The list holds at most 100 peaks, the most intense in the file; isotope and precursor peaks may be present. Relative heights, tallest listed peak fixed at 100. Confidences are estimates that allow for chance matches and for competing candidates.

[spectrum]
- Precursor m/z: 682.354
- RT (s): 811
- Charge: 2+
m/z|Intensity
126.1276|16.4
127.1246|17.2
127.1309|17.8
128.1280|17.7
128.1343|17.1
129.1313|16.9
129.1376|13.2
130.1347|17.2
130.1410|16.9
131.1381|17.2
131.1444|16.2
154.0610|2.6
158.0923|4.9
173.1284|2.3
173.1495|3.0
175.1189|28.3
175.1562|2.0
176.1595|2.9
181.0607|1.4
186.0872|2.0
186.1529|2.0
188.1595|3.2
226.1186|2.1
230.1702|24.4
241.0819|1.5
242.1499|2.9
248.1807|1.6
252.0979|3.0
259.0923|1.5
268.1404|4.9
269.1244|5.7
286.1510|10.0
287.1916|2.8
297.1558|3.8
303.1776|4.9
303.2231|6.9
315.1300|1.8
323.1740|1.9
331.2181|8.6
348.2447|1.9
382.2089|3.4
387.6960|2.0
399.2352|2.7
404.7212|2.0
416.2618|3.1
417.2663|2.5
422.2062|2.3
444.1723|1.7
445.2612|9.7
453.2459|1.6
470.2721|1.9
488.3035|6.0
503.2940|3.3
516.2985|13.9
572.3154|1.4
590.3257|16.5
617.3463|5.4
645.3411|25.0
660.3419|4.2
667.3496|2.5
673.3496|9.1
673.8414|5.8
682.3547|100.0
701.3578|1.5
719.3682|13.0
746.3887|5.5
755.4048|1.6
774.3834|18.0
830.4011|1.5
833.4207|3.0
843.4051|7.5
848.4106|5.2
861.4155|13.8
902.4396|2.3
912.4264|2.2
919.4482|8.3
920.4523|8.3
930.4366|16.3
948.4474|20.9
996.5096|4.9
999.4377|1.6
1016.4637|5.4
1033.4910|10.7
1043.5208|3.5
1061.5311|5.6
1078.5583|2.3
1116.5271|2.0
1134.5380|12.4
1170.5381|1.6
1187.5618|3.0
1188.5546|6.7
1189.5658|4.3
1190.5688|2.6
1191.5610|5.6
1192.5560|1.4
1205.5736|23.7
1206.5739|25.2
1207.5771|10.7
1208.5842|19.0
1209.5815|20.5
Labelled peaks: reporter = 126.1276, reporter = 127.1246, reporter = 127.1309, reporter = 128.1280, reporter = 128.1343, reporter = 129.1313, reporter = 129.1376, reporter = 130.1347, reporter = 130.1410, reporter = 131.1381, reporter = 131.1444, y1-NH3 = 158.0923, y1 = 175.1189, int NA = 186.0872, tag ion = 230.1702, int EE-H2O = 241.0819, int LQ = 242.1499, int EE = 259.0923, y2-NH3 = 286.1510, y2 = 303.1776, a1 = 303.2231, int NAE = 315.1300, b1 = 331.2181, y3-NH3 = 399.2352, y3 = 416.2618, int NAEE = 444.1723, b2 = 445.2612, a3 = 488.3035, y4 = 503.2940, b3 = 516.2985, y5-H2O = 572.3154, y5 = 590.3257, a4 = 617.3463, b4 = 645.3411, precursor-H2O 2+ = 673.3496, precursor-NH3 2+ = 673.8414, precursor 2+ = 682.3547, y6-H2O = 701.3578, y6 = 719.3682, a5 = 746.3887, b5 = 774.3834, y7-H2O = 830.4011, a6 = 833.4207, b6-H2O = 843.4051, y7 = 848.4106, b6 = 861.4155, y8 = 919.4482, a7 = 920.4523, b7-H2O = 930.4366, b7 = 948.4474, y9-NH3 = 1016.4637, y9 = 1033.4910, b8-H2O = 1043.5208, b8 = 1061.5311
Best candidate: (tmt)-TNAEESSLQR 99%
Mods: a TMT 6/10/11-plex tag on the N-terminus | Molecular formula: C52[13C]4H95N16[15N]O22 | Explained intensity: 74% | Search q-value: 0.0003 | Protein match: DCN1-like protein 3 (Dcun1d3, Q4V8B2) | Protein positions: 81-90 | Precursor neutral mass: 1362.693 Da | Order not shown by the fragments: none

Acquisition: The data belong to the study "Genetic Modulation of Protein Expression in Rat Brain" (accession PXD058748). Taxon: Rattus norvegicus. Experimental condition: material: whole brain. Digest: trypsin. Recorded with HCD fragmentation (instrument: Orbitrap Fusion).